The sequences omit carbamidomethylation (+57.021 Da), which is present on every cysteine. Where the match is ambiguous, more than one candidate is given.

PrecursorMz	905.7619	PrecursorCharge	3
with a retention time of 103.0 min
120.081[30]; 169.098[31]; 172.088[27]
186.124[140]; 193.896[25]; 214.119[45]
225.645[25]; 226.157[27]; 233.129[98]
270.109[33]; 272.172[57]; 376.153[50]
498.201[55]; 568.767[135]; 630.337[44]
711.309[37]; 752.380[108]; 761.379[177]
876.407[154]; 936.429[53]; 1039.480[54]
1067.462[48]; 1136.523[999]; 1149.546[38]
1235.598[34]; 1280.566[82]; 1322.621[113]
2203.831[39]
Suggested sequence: NVPDGPMPGVAGGMLSVPYDMGGMLPR (90%)
Chemical formula: C117H187N31O35S4
Monoisotopic mass: 2714.2689 Da
Error: -1.8 ppm
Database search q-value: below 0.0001
Stretches of unproven order: N1-V2, P3-M7, P8-G13, G22-L25, P26-R27
Interpreted peaks: y2 +PR = 272.172, y6 = 630.337, y7 +M = 761.379, y8 +D = 876.407, y9 +Y = 1039.480, y10 +P = 1136.523, y10(2+) = 568.767, y11 +V = 1235.598, y12 +S = 1322.621, b2 +NV = 214.119, b7 = 711.309, b13 = 1149.546, b14 +M = 1280.566, a2 = 186.124, int(PDG) = 270.109, int(PYD) = 376.153, int(PDGPM) = 498.201

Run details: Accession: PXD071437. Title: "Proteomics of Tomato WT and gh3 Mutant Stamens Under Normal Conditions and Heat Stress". Sample origin: Solanum lycopersicum. Recorded for this sample: strain: Micro-Tom; material: stamens from 10 mm floral buds. The peptides come from proteins digested with trypsin. Run on Q Exactive.